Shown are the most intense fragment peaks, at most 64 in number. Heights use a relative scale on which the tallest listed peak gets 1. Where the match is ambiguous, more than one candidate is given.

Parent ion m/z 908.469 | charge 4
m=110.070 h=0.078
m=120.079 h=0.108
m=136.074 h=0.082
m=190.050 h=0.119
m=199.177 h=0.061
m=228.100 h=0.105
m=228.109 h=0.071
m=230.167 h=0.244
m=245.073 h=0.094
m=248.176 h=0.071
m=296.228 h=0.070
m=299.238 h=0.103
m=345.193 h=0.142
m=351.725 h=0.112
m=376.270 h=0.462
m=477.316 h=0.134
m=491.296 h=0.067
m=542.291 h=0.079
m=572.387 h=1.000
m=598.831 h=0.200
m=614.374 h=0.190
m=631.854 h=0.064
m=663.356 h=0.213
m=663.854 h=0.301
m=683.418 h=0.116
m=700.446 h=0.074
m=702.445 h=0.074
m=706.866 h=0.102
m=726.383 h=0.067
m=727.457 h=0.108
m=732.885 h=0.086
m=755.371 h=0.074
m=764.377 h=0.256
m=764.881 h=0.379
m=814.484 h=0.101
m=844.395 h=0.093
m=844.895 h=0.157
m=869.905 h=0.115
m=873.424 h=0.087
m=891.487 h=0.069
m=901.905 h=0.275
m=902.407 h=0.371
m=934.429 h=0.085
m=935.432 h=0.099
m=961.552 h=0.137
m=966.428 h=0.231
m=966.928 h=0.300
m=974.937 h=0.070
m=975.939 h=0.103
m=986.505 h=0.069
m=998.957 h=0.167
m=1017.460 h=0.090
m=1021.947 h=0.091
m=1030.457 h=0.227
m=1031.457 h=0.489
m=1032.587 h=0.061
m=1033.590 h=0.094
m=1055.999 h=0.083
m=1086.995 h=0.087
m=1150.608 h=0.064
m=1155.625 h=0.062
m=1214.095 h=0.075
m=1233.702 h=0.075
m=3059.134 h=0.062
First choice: [TMT6plex]-K[TMT6plex]DM[Oxidation]SFLESDC[Carbamidomethyl]DEQLLITVAFNQPVK[TMT6plex] (confidence 99%)
Modified residues: a TMT 6/10/11-plex tag on the N-terminus, a TMT 6/10/11-plex tag on K1, oxidation on M3, carbamidomethylation on C10 and a TMT 6/10/11-plex tag on K25; Theoretical neutral mass: 3629.8930 Da; Source protein: Thioredoxin-like protein 1 (Txnl1, Q8CDN6); Species: Mus musculus; Order taken from the database: K1-D2, M3-F5, L15-V18, P23-V24
Peak annotations: 120.079 imm F, 230.167 cleaved tag, 245.073 int(DE), 351.725 b2^2+, 376.270 y1, 542.291 b5^2+, 572.387 y3, 598.831 b6^2+, 663.356 b7^2+, 663.854 b7^2+ isotope, 683.418 y4-17, 700.446 y4, 702.445 b2, 706.866 b8^2+, 755.371 b9-18^2+, 764.377 b9^2+, 764.881 b9^2+ isotope, 814.484 y5, 844.395 b10^2+, 844.895 b10^2+ isotope, 901.905 b11^2+, 902.407 b11^2+ isotope, 961.552 y6, 966.428 b12^2+, 966.928 b12^2+ isotope, 1021.947 b13-17^2+, 1030.457 b13^2+, 1032.587 y7, 1086.995 b14^2+

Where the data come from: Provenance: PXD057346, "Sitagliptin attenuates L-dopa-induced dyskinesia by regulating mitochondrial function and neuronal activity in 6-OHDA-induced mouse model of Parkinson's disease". Sample from Mus musculus. The sample: run type: fraction series; material: striatum; mixed conditions: vehicle + L-dopa and sitagliptin + L-dopa; fraction: fraction 05. Protease: trypsin. The peptide ions were fragmented by HCD; the mass spectrometer was Orbitrap Exploris 240.